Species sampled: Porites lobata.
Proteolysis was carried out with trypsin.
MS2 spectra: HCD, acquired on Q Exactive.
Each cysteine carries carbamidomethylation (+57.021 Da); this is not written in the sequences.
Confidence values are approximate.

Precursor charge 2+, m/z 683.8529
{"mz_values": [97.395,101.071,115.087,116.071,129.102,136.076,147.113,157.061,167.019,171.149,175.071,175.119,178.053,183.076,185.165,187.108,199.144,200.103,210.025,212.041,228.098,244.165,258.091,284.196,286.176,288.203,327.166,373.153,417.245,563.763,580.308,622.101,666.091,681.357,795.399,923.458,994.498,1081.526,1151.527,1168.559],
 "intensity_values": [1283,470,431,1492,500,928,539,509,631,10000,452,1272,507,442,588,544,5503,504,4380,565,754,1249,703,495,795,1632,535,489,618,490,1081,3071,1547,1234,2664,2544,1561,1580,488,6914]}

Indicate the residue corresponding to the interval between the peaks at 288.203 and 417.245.
With a residue mass of 129.043, glutamate (E) matches the gap of 129.042.

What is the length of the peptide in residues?
12 amino acid residues.

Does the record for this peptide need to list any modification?
No.

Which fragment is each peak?
* 101.071 = imm. Q
* 136.076 = imm. Y
* 157.061 = internal SS-H2O
* 171.149 = a2
* 175.071 = internal SS
* 175.119 = y1
* 187.108 = internal VS
* 199.144 = b2
* 200.103 = internal AQ
* 286.176 = b3
* 288.203 = y2
* 417.245 = y3
* 580.308 = y4
* 681.357 = y5
* 795.399 = y6
* 923.458 = y7
* 994.498 = y8
* 1081.526 = y9
* 1151.527 = y10-NH3
* 1168.559 = y10

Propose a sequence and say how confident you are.
1. VVSSAQNTYELR (confident)